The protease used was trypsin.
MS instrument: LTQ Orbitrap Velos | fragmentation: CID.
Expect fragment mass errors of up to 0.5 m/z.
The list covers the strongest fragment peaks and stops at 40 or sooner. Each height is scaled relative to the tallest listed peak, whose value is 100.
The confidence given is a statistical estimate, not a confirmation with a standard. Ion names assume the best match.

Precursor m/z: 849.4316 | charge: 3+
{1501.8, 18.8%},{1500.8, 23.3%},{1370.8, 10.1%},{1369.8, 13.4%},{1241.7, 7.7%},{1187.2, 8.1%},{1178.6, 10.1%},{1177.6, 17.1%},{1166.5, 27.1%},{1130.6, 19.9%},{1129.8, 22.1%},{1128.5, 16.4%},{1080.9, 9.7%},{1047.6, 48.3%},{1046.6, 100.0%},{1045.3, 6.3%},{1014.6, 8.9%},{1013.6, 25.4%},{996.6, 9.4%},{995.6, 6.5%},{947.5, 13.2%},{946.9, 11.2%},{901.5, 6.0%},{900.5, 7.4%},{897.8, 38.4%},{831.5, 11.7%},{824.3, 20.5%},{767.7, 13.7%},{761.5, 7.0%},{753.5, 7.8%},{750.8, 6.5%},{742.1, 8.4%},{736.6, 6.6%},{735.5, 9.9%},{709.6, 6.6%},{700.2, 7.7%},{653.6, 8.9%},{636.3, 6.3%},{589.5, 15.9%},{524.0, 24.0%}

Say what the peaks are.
{"y7": 761.5, "y10 +PGM": 1046.6, "y10++": 524.0, "y11 +M": 1177.6, "y12++ +Q": 653.6, "y14++ +DI": 767.7, "y15++ +L": 824.3, "y16++ +F": 897.8, "y17++ +V": 946.9, "y21++": 1166.5, "b7": 753.5, "b8 +F": 900.5, "b9 +L": 1013.6, "b10 +D": 1128.5, "b11 +I": 1241.7, "b12 +Q": 1369.8, "b13 +M": 1500.8, "b13++": 750.8, "b19++": 1045.3, "b20++ +A": 1080.9, "b6-H2O": 636.3, "b7-H2O": 735.5, "b9-H2O": 995.6, "b9-NH3": 996.6, "b13-H2O++": 742.1, "y11++ or y5": 589.5, "b9 13C": 1014.6, "y10 13C": 1047.6, "y11 13C": 1178.6, "b12 13C": 1370.8, "b13 13C": 1501.8}

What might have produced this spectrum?
NTPLDIVFLDIQMPGMDGMAVLR (99%)